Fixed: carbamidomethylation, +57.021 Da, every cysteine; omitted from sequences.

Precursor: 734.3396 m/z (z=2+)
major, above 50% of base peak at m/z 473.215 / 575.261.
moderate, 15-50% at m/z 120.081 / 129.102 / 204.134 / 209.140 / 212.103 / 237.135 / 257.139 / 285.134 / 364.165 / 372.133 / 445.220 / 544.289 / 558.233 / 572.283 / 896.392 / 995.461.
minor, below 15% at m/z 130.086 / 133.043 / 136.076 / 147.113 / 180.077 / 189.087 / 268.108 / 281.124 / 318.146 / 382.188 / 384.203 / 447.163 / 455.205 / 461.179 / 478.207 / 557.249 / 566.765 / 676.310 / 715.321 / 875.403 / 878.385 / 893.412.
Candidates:
#1 STFHVYGTPNCGK - 0.99
Modifications: only the fixed ones | Molecular formula: C64H94N18O20S | Theoretical neutral mass: 1466.6612 Da | Mass error: +2.3 ppm | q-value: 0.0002 | Species: Treponema denticola | Precursor neutral mass: 1466.665 Da
Peak annotations: immonium F 120.081, y1-H2O+ 129.102, y1-NH3+ 130.086, immonium C(cam) 133.043, immonium Y 136.076, y1+ 147.113, b2+ 189.087, y2+ 204.134, internal HV-CO 209.140, internal PN 212.103, internal HV 237.135, internal FH-CO 257.139, internal FH 285.134, b3-H2O+ 318.146, y3+ 364.165, internal PNC 372.133, internal FHV 384.203, a4+ 445.220, b4-H2O+ 455.205, y4-NH3+ 461.179, b4+ 473.215, y4+ 478.207, a5+ 544.289, y5-NH3+ 558.233, y10++ 566.765, b5+ 572.283, y5+ 575.261, y6+ 676.310, y7-H2O+ 715.321, b8-H2O+ 875.403, y8-H2O+ 878.385, b8+ 893.412, y8+ 896.392, y9+ 995.461

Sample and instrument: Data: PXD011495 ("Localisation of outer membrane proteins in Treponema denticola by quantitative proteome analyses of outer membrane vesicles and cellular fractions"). Species sampled: Treponema denticola ATCC 35405. Experimental condition: strain: ATCC 35405. The protein sample was treated with trypsin for digestion. Measurements were performed with Q Exactive as the instrument.